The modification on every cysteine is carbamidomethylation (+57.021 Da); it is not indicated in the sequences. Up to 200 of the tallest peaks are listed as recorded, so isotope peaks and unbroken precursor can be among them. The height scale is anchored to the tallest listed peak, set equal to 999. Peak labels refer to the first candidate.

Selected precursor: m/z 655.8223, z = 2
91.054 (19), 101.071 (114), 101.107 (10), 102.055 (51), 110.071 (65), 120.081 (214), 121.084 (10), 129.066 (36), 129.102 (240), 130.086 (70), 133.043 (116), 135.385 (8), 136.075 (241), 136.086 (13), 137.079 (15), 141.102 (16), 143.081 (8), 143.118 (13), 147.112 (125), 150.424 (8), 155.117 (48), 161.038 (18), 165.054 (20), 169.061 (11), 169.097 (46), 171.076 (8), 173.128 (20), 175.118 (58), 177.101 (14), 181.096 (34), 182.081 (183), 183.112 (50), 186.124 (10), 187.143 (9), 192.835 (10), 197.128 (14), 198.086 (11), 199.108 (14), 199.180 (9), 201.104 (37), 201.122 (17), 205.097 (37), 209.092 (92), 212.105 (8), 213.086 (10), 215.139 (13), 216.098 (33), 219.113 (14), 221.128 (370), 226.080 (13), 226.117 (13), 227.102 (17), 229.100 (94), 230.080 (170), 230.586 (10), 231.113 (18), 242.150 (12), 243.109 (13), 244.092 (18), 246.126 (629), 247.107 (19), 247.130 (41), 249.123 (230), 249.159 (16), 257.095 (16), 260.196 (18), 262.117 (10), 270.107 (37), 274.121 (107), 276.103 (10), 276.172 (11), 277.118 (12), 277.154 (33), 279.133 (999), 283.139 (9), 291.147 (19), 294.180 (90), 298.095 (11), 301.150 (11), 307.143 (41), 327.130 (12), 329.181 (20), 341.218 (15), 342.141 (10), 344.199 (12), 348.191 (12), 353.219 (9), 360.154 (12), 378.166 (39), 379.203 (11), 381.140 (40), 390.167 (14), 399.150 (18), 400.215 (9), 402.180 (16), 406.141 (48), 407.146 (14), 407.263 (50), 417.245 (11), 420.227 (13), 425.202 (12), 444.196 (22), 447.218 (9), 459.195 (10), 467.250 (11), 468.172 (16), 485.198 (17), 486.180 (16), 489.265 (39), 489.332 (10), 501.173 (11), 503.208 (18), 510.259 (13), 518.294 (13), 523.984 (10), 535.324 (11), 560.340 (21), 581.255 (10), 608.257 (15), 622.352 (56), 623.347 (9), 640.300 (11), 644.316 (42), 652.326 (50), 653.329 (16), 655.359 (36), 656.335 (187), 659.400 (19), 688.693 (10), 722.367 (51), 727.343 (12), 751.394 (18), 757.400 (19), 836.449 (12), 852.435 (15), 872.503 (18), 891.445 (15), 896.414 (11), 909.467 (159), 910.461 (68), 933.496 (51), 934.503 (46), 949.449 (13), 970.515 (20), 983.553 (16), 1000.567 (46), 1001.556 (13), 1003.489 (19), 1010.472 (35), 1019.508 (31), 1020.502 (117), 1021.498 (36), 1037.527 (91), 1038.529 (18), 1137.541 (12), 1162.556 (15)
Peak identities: [(147.112, "y1 +K"), (294.180, "y2 +F"), (407.263, "y3 +I"), (535.324, "y4 +Q"), (622.352, "y5 +S"), (751.394, "y6 +E"), (852.435, "y7 +T"), (909.467, "y8 +G"), (1037.527, "y9 +Q"), (274.121, "b2 +CL"), (402.180, "b3 +Q"), (459.195, "b4 +G"), (129.102, "y1-H2O"), (130.086, "y1-NH3"), (276.172, "y2-H2O"), (277.154, "y2-NH3"), (518.294, "y4-NH3"), (891.445, "y8-H2O"), (1019.508, "y9-H2O"), (1020.502, "y9-NH3"), (510.259, "y9-H2O²⁺"), (133.043, "a1"), (246.126, "a2"), (329.181, "internal SQI"), (400.215, "internal LQGT"), (101.071, "Q immonium"), (101.107, "K immonium"), (102.055, "E immonium"), (120.081, "F immonium"), (121.084, "F immonium iso1"), (247.130, "a2 iso1"), (1021.498, "y9-NH3 iso1"), (1038.529, "y9 iso1")]
Best candidate: CLQGTESQIFK
Assignment confidence: 0.99
Modifications: only the fixed ones; Calculated monoisotopic mass: 1309.6336 Da; Bond coverage: 9 of 10; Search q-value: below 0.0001; Protein: Protein flightless-1 homolog,Protein flightless-1 (MEDL_56595, A0A8S3ULR6); Residues: 1475-1485; Species: Mytilus edulis; Precursor neutral mass: 1309.630 Da; Stretches of unproven order: C1-L2

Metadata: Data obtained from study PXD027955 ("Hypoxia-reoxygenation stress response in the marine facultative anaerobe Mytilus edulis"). Sample species: Mytilus edulis. Conditions of this sample: material: digestive gland mitochondria; extract: phosphoprotein enrichment; treatment: hypoxia-reoxygenation (10 min anoxia, 15 min reoxygenation). Proteins were proteolysed with trypsin. Mass spectrometer used: Q Exactive.